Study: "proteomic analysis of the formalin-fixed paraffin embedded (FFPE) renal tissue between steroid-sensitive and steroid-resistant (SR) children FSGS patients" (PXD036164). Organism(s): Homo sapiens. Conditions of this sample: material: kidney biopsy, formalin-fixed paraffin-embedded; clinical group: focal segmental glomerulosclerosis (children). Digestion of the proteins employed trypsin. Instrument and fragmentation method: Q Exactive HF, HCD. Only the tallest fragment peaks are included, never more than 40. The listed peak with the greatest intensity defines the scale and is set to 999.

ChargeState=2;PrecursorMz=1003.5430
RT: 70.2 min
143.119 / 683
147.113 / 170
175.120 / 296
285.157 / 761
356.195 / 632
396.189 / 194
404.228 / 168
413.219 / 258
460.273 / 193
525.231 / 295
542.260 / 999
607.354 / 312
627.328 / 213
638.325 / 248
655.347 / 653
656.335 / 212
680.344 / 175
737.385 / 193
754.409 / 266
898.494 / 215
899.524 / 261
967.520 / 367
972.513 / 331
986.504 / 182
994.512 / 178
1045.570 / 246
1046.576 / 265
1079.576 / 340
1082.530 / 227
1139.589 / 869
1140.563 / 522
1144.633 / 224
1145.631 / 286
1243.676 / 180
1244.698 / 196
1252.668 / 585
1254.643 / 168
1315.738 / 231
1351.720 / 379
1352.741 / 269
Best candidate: [Carbamidomethyl]-LNAGEIVIGDGGFVFALEK
How sure: leaning, 65%
Annotation:
147.11  y1
460.27  y4
607.35  y5
967.52  y9
1082.53  y10
1139.59  y11
1252.67  y12
1351.72  y13
285.16  b2
356.20  b3
413.22  b4
542.26  b5
655.35  b6
754.41  b7
396.19  b4-NH3
525.23  b5-NH3
638.33  b6-NH3
737.39  b7-NH3
143.12  a1
994.51  precursor-H2O(2+)